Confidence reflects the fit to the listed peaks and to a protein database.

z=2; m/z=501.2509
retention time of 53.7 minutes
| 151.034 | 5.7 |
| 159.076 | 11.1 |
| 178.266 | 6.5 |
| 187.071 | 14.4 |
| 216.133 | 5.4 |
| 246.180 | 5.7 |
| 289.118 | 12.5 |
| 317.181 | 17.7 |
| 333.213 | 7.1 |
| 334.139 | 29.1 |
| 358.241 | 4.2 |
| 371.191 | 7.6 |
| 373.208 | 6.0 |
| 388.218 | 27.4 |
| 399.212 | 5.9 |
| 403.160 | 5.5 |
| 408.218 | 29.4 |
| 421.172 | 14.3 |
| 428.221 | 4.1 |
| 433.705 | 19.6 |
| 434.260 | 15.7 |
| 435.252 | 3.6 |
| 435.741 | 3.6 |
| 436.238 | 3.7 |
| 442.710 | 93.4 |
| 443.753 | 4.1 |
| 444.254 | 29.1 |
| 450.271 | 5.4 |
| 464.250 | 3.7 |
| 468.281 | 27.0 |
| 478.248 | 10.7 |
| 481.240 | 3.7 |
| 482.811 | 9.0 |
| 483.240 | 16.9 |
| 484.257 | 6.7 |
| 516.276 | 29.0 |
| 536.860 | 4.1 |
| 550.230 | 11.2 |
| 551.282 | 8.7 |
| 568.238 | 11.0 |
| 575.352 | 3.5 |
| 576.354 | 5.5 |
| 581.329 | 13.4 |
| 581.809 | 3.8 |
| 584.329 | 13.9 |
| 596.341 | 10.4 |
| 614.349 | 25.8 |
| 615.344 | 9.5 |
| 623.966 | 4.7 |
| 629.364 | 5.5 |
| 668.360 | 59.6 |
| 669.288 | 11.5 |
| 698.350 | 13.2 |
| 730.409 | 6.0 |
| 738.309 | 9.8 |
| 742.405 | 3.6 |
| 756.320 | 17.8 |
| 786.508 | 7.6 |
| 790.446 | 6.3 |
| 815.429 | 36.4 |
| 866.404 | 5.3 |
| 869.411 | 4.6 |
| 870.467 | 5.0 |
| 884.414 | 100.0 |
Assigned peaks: y2+ +KV = 246.180, y3+ +S = 333.213, y4+ +T = 434.260, y5+ +F = 581.329, y6+ +S = 668.360, y7+ +F = 815.429, y7++ = 408.218, b2+ +DA = 187.071, b3+ +F = 334.139, b4+ +S = 421.172, b5+ +F = 568.238, b6+ +T = 669.288, b7+ +S = 756.320, b8+ +K = 884.414, b8++ = 442.710, y7-H2O++ = 399.212, b4-H2O+ = 403.160, b5-H2O+ = 550.230, b7-H2O+ = 738.309, b8-H2O+ = 866.404, b8-H2O++ = 433.705, a2+ = 159.076, SK internal = 216.133, TSK internal = 317.181, FTSK internal = 464.250
Leading candidate: DAFSFTSKV
Estimated confidence: 99%
Molecular formula: C46H68N10O15; Precursor mass error: +0.7 ppm; Intensity explained: 60%; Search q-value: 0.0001; Observed mass: 1000.487 Da

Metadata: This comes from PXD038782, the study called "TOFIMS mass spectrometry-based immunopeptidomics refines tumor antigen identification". Taxonomy: Homo sapiens. Experimental condition: extract: HLA ligand immunoaffinity purification; method: Orbitrap Fusion Lumos DDA. No protease digestion was performed before the peptides were measured. The data were collected using CID fragmentation.